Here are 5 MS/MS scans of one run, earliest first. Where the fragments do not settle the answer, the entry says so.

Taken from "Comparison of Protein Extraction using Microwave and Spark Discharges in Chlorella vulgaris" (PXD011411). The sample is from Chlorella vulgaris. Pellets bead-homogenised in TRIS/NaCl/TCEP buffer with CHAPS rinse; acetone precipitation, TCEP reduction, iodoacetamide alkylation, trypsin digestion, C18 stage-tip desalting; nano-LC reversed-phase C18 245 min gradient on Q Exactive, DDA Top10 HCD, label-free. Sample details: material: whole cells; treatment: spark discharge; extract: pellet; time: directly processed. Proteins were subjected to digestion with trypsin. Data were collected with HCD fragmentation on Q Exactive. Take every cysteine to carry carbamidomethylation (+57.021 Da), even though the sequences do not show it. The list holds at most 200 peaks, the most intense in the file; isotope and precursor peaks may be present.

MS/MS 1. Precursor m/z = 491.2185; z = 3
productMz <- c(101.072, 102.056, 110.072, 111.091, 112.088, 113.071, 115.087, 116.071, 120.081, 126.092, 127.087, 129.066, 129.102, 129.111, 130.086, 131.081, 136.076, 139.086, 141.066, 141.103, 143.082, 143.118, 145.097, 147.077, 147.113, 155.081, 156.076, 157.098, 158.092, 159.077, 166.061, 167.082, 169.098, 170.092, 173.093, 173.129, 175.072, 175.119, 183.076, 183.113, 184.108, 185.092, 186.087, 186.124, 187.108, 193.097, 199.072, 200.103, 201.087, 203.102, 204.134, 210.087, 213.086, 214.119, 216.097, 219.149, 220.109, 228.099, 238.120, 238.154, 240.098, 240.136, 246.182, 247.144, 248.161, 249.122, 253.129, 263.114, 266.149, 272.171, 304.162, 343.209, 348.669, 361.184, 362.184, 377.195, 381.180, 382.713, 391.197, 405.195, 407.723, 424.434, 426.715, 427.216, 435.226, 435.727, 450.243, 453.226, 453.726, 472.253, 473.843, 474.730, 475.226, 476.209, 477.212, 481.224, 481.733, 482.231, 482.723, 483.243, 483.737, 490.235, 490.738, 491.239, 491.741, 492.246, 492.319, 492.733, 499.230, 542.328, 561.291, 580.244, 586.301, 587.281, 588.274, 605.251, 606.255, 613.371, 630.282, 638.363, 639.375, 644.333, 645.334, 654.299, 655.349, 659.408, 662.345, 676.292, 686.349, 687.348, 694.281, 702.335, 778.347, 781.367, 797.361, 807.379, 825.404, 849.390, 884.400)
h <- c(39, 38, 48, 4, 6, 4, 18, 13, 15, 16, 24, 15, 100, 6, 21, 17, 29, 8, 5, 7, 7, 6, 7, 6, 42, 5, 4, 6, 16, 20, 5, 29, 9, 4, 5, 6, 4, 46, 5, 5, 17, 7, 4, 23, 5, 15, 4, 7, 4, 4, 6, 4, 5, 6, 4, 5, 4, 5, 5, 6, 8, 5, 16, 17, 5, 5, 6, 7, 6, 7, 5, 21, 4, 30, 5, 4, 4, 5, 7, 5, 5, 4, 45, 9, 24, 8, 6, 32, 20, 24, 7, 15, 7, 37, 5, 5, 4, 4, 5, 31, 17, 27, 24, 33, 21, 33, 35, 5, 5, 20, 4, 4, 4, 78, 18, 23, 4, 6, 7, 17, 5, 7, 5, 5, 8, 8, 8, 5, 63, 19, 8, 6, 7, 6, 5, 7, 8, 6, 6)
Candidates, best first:
  NVVHGSDSAEN(+0.98)GER, firm
Matched intensity: 17% | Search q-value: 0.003 | Observed mass: 1470.634 Da
Fragment annotation: 175.12 y1, 304.16 y2, 361.18 y3, 476.21 y4, 605.25 y5, 676.29 y6, 214.12 b2, 450.24 b4, 158.09 y1-NH3, 778.35 b8-H2O, 849.39 b9-H2O, 186.12 a2, 102.06 immonium E, 110.07 immonium H, 112.09 immonium R-NH3, 362.18 y3 isotope, 477.21 y4 isotope, 606.26 y5 isotope

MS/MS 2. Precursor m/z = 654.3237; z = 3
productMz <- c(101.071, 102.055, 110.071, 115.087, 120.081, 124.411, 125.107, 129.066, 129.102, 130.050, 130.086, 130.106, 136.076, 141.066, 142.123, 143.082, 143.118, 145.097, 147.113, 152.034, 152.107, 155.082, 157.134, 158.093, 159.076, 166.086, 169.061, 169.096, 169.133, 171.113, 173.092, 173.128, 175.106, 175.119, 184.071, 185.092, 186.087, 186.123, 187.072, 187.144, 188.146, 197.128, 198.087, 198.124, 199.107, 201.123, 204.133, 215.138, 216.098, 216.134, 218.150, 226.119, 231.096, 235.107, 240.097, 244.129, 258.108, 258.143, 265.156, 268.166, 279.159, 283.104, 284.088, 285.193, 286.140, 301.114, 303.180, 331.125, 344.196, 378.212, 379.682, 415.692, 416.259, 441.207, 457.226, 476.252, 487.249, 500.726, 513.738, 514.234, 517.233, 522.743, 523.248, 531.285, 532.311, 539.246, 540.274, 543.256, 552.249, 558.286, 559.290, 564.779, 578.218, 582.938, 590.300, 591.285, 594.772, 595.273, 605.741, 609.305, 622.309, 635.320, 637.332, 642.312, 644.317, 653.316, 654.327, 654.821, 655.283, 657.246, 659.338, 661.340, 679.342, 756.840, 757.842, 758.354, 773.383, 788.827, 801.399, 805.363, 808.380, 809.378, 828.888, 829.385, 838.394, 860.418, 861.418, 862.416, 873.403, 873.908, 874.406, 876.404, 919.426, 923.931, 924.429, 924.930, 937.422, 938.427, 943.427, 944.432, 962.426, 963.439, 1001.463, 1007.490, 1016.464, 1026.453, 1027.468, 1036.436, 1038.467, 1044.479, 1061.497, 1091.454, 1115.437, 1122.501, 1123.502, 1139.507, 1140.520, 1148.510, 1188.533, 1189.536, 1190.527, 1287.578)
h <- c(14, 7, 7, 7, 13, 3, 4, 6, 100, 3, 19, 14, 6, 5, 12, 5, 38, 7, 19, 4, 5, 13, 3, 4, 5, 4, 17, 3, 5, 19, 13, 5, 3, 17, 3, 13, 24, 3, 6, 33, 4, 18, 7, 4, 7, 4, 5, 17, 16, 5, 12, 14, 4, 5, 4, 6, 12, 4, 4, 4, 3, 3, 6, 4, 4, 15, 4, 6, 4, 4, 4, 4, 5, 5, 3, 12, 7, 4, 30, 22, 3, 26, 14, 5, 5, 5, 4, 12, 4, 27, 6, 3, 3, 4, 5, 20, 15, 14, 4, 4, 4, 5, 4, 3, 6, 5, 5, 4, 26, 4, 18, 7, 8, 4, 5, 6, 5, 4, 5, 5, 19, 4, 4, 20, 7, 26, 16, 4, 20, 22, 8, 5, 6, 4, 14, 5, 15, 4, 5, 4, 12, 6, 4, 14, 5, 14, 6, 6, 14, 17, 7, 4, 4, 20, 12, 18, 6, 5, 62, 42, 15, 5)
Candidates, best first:
  LTAGSDKVPEGDEEAGKEK picked at isotope +1, good
Matched intensity: 34% | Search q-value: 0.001 | Observed mass: 1959.949 Da (M+1 peak)
Fragment annotation: 147.11 y1, 532.31 y5, 661.34 y6, 962.43 y9, 1188.53 y11, 594.77 y11++, 1287.58 y12, 644.32 y12++, 873.40 y17++, 923.93 y18++, 215.14 b2, 129.10 y1-H2O, 130.09 y1-NH3, 258.14 y2-H2O, 828.89 y16-H2O++, 829.39 y16-NH3++, 197.13 b2-H2O, 268.17 b3-H2O, 187.14 a2, 198.09 internal AGS-H2O, 216.10 internal AGS, 240.10 internal EAG-H2O, 258.11 internal EAG, 331.13 internal AGSD, 102.06 immonium E, 130.11 y1-H2O isotope, 188.15 a2 isotope, 595.27 y11++ isotope, 873.91 y17++ isotope, 874.41 y17++ 2nd isotope, 924.43 y18++ isotope, 924.93 y18++ 2nd isotope, 1189.54 y11 isotope

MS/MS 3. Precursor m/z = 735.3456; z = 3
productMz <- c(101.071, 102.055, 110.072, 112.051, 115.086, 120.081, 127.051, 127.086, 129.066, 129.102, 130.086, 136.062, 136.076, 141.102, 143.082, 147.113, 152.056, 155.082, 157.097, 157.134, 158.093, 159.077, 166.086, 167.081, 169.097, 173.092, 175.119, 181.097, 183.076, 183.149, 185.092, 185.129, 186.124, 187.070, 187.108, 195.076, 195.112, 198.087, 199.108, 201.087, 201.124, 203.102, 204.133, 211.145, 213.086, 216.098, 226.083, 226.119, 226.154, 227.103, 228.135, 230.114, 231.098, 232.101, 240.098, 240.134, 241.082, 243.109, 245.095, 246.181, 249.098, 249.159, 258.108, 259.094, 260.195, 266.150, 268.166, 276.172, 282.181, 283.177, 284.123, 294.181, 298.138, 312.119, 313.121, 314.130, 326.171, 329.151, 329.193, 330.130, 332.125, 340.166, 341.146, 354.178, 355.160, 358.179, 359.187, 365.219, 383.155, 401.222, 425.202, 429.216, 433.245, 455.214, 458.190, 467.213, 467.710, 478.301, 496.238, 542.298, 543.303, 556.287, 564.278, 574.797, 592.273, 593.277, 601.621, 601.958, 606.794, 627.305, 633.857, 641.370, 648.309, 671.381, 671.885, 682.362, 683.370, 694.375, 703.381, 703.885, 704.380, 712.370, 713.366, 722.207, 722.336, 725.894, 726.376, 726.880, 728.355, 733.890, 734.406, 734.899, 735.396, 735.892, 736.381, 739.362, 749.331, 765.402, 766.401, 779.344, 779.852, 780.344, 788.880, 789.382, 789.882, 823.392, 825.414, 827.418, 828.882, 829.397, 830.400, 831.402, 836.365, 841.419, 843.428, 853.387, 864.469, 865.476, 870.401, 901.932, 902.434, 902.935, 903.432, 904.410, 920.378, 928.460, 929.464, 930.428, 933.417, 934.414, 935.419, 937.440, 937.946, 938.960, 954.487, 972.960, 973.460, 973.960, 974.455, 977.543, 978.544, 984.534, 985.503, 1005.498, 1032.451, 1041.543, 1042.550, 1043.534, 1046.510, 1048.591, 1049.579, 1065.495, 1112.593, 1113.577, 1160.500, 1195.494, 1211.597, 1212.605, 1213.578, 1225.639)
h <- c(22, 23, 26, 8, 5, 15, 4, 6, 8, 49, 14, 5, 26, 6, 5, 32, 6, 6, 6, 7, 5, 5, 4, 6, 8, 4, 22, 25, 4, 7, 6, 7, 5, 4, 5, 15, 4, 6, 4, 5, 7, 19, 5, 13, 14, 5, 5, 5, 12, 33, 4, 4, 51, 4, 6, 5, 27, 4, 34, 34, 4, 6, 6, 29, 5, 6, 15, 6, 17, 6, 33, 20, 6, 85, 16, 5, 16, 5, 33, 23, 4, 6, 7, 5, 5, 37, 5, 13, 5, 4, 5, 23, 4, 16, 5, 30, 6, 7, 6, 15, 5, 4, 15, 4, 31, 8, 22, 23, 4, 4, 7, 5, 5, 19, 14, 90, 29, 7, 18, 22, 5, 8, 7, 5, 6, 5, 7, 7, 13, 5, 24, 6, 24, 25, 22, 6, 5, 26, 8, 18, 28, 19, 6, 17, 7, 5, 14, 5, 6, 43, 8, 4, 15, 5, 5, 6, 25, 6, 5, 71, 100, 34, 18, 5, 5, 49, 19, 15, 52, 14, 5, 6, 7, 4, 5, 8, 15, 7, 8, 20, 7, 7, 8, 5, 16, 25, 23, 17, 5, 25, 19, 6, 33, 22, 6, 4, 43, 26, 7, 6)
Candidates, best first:
  EEAAPEVEHPESAVTHEDVK picked at isotope +1, good
Matched intensity: 35% | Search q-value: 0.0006 | Observed mass: 2203.015 Da (M+1 peak)
Fragment annotation: 147.11 y1, 246.18 y2, 627.31 y5, 728.36 y6, 827.42 y7, 985.50 y9, 1211.60 y11, 739.36 y13++, 788.88 y14++, 901.93 y16++, 937.44 y17++, 972.96 y18++, 259.09 b2, 330.13 b3, 129.10 y1-H2O, 130.09 y1-NH3, 928.46 y17-H2O++, 241.08 b2-H2O, 312.12 b3-H2O, 383.16 b4-H2O, 779.85 b15-H2O++, 102.06 a1, 231.10 a2, 240.13 internal AAP, 298.14 internal APE, 326.17 internal PEV, 455.21 internal PEVE, 592.27 internal PEVEH, 110.07 immonium H, 232.10 a2 isotope, 313.12 b3-H2O isotope, 593.28 internal PEVEH isotope, 789.38 y14++ isotope, 789.88 y14++ 2nd isotope, 902.43 y16++ isotope, 902.94 y16++ 2nd isotope, 903.43 y16++ 3rd isotope, 937.95 y17++ isotope, 973.46 y18++ isotope, 973.96 y18++ 2nd isotope, 974.46 y18++ 3rd isotope, 1212.61 y11 isotope

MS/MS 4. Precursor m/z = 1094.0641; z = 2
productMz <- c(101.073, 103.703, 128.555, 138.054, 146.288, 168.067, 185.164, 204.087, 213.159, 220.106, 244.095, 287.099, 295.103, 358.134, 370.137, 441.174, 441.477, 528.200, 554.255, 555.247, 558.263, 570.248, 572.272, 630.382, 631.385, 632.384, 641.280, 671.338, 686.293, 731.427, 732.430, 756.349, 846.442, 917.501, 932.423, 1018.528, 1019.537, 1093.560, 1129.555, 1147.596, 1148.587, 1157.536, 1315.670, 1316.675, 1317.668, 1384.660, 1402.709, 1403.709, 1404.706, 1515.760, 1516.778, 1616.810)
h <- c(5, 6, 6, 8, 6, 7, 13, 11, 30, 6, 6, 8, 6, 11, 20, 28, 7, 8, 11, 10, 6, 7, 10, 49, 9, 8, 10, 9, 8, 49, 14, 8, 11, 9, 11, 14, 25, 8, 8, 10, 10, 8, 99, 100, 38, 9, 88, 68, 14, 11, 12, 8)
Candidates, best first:
  IVAN(+0.98)GNTLSPAETADTPTATIK picked at isotope +1, fair
  IVANGN(+0.98)TLSPAETADTPTATIK picked at isotope +1, speculative
Observed mass: 2186.114 Da (M+1 peak)
Fragment annotation (top candidate): 630.38 y6, 731.43 y7, 846.44 y8, 917.50 y9, 1018.53 y10, 1147.60 y11, 1315.67 y13, 1402.71 y14, 1515.76 y15, 1616.81 y16, 213.16 b2, 671.34 b7, 1129.56 y11-H2O, 185.16 a2, 1093.56 precursor++, 287.10 internal N(+0.98)GN, 358.13 internal AN(+0.98)GN, 631.39 y6 isotope, 732.43 y7 isotope, 1019.54 y10 isotope, 1316.68 y13 isotope, 1317.67 y13 2nd isotope, 1403.71 y14 isotope, 1404.71 y14 2nd isotope

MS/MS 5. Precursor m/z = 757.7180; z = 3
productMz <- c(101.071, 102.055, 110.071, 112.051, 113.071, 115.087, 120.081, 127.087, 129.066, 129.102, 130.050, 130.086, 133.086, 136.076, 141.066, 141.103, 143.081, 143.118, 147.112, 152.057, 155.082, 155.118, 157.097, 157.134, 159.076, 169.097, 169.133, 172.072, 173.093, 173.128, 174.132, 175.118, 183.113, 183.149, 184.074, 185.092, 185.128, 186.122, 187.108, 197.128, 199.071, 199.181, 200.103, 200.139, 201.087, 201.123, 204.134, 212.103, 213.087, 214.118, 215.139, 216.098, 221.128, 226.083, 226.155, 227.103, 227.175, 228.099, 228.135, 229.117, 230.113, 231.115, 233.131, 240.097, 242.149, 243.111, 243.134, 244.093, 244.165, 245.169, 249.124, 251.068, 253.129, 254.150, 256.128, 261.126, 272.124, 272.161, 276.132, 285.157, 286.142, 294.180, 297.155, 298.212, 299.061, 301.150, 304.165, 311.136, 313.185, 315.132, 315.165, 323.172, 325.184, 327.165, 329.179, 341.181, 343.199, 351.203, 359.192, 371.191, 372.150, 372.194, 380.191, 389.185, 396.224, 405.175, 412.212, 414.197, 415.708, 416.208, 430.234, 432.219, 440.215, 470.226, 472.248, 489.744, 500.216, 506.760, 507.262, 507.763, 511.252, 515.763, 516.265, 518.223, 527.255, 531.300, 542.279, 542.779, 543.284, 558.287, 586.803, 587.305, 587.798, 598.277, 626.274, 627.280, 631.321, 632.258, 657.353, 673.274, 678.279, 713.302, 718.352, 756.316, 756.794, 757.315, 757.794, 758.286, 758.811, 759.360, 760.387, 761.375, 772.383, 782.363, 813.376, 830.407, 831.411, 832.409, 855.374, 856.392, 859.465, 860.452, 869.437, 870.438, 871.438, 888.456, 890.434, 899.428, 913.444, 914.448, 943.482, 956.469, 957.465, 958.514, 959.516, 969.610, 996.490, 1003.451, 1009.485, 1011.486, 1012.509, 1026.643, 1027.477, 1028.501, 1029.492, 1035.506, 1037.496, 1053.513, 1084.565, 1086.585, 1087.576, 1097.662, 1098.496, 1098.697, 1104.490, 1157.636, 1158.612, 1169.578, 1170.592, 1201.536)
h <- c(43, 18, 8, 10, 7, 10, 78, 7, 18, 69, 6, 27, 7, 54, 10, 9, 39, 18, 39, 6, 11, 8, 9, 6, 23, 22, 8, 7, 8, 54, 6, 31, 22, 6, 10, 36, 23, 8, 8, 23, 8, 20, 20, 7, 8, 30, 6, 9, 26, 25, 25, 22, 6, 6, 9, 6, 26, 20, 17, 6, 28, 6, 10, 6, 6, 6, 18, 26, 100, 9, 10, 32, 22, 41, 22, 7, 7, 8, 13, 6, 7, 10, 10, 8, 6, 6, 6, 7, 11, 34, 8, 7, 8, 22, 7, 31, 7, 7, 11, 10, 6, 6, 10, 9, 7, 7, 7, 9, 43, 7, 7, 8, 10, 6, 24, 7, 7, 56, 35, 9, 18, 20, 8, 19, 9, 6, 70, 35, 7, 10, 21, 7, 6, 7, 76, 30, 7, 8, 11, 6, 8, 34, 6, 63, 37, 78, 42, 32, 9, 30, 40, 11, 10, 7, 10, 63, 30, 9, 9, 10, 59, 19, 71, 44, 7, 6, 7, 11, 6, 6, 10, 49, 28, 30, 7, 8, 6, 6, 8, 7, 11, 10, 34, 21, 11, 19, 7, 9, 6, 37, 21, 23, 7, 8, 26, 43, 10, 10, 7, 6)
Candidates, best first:
  LEQM(+15.99)LQALSAAAASPDVQADPK picked at isotope +1, firm
Matched intensity: 33% | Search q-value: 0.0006 | Observed mass: 2270.132 Da (M+1 peak)
Fragment annotation: 147.11 y1, 244.17 y2, 359.19 y3, 558.29 y5, 657.35 y6, 329.18 y6++, 772.38 y7, 869.44 y8, 956.47 y9, 1169.58 y12, 243.13 b2, 371.19 b3, 518.22 b4, 830.41 b7, 943.48 b8, 129.10 y1-H2O, 130.09 y1-NH3, 226.16 y2-H2O, 341.18 y3-H2O, 470.23 y9-NH3++, 1009.49 y10-H2O, 500.22 b4-H2O, 813.38 b7-NH3, 1012.51 b9-H2O, 215.14 a2, 343.20 a3, 212.10 internal SAA-H2O, 214.12 internal AAA, 230.11 internal SAA, 254.15 internal ALS-H2O, 256.13 internal ASP, 272.16 internal ALS, 285.16 internal AAAA, 301.15 internal SAAA, 313.19 internal LQA, 315.13 internal QAD, 327.17 internal AASP, 389.19 internal QM(+15.99)L, 414.20 internal DVQA, 440.22 internal PDVQ, 511.25 internal PDVQA, 626.27 internal PDVQAD, 101.07 immonium Q, 102.06 immonium E, 231.12 internal SAA isotope, 245.17 y2 isotope, 627.28 internal PDVQAD isotope, 831.41 b7 isotope, 832.41 b7 2nd isotope, 870.44 y8 isotope, 871.44 y8 2nd isotope, 957.47 y9 isotope